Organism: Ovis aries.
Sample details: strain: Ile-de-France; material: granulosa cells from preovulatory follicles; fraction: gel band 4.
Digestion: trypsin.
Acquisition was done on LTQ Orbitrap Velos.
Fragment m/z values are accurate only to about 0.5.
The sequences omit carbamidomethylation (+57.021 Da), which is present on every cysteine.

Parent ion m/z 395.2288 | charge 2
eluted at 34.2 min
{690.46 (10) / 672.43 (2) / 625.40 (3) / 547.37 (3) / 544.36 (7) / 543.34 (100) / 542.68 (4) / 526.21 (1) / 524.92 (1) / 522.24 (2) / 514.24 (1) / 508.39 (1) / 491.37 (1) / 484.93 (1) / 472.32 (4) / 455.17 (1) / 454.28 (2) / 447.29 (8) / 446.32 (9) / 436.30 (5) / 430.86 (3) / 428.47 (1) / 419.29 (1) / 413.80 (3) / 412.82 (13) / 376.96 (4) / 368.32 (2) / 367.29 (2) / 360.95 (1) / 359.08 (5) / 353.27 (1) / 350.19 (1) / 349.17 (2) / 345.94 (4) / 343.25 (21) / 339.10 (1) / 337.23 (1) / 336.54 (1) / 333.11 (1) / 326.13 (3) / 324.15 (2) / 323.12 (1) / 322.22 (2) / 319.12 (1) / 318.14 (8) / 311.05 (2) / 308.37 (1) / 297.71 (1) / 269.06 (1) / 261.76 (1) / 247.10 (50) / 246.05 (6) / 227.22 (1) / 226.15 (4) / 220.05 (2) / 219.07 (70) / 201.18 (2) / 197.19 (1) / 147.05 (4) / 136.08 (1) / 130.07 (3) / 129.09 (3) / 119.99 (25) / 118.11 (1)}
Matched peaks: y2+ 246.05; y3+ 343.25; y4+ 472.32; y5+ 543.34; y6+ 690.46; y6++ 345.94; b2+ 247.10; b3+ 318.14; y4-H2O+ 454.28; a2+ 219.07; immonium F 119.99
Peptide: VFAEPKV
Posterior probability: 99%
PTMs: none | Monoisotopic mass: 788.4432 Da | Intensity explained: 69% | Backbone bonds with an ion: 5 of 6 | Source protein: NADH dehydrogenase [ubiquinone] 1 alpha subcomplex subunit 11 (JEQ12_016431, A0A8N7XJ91) | Organism: Ovis aries | Observed mass: 788.443 Da